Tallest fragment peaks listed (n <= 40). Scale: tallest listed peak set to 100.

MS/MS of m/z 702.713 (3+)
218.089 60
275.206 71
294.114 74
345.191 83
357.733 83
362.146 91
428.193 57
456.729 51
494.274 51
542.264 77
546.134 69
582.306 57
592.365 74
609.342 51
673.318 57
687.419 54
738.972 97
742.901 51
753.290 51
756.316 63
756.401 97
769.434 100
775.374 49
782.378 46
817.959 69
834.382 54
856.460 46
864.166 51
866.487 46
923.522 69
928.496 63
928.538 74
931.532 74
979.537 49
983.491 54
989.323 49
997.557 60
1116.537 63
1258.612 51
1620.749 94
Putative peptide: DEINKRTAAENEFVTLKK
Match confidence: 90%
Modifications: none | Share of listed intensity explained: 16% | Backbone bonds with an ion: 5 of 17 | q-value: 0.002 | Precursor neutral mass: 2105.117 Da
Assignments: 275.21 y2, 756.40 b6, 817.96 y14²⁺, 866.49 y15-NH3²⁺, 928.50 b8, 931.53 y16²⁺

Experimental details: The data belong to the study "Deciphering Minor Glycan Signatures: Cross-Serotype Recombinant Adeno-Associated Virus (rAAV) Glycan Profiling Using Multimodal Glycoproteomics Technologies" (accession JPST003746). Conditions of this sample: organism: adeno-associated virus (recombinant vector); strain: AAV serotype 5; material: purified recombinant AAV vector preparation. Protein digestion was performed with Asp-N. Note that the instrument was timsTOF fleX MALDI-2.